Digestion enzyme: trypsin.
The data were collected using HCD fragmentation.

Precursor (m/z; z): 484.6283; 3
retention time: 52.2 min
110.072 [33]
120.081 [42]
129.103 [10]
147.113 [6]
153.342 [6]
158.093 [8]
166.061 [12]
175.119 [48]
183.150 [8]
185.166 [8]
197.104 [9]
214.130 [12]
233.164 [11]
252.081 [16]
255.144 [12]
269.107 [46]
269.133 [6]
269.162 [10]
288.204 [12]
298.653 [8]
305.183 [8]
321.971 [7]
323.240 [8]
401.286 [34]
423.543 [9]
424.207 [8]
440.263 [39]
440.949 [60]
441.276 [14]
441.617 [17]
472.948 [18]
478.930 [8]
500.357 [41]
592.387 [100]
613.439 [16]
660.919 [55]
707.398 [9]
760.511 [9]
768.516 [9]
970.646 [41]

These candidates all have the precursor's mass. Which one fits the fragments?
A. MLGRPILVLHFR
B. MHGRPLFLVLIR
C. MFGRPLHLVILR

B
b and y ions matched: 2 for A, 10 for B and 6 for C.

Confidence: near certain
What each peak is: 175.119: y(1) +R, 288.204: y(2) +I, 401.286: y(3) +L, 500.357: y(4) +V, 613.439: y(5) +L, 760.511: y(6) +F, 970.646: y(8) +PL, 592.387: y(10)++ +GR, 660.919: y(11)++ +H, 440.949: y(11)+++, 269.107: b(2) +MH, 158.093: y(1)-NH3, 214.130: internal-GR, 110.072: H immonium, 120.081: F immonium